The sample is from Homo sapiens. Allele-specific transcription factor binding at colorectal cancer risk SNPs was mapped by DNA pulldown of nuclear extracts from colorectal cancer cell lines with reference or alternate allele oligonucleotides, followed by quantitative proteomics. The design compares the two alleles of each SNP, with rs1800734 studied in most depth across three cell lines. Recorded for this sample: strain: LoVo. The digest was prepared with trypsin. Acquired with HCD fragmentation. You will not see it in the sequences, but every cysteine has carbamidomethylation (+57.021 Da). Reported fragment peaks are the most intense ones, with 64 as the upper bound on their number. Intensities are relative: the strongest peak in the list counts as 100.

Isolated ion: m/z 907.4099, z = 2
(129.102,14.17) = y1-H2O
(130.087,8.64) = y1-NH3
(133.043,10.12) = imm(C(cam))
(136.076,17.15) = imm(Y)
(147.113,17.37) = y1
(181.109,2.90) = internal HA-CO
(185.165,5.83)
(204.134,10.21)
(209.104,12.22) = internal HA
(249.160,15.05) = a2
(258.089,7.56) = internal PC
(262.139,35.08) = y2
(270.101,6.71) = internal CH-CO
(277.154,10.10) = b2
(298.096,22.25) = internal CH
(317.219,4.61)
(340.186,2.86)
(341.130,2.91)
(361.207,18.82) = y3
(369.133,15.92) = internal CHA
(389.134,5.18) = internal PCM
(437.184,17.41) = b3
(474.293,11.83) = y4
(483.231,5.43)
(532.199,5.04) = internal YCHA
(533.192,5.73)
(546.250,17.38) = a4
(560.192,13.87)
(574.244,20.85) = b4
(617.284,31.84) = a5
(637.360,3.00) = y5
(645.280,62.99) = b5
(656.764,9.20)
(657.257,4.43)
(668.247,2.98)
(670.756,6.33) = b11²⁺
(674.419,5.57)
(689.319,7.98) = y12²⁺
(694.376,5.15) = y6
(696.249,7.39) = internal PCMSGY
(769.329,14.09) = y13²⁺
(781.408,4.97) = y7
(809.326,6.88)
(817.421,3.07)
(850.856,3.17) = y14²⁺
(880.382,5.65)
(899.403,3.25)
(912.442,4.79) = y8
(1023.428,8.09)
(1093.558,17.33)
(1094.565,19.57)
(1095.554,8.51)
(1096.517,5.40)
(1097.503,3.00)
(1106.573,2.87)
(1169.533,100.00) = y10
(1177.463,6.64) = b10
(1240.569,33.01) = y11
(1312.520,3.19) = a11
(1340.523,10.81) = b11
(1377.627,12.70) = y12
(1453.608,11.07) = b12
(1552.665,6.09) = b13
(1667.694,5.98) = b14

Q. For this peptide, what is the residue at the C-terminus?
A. The residue is lysine (K).

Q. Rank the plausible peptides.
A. LYCHAPCMSGYLVDK (confidence 99%)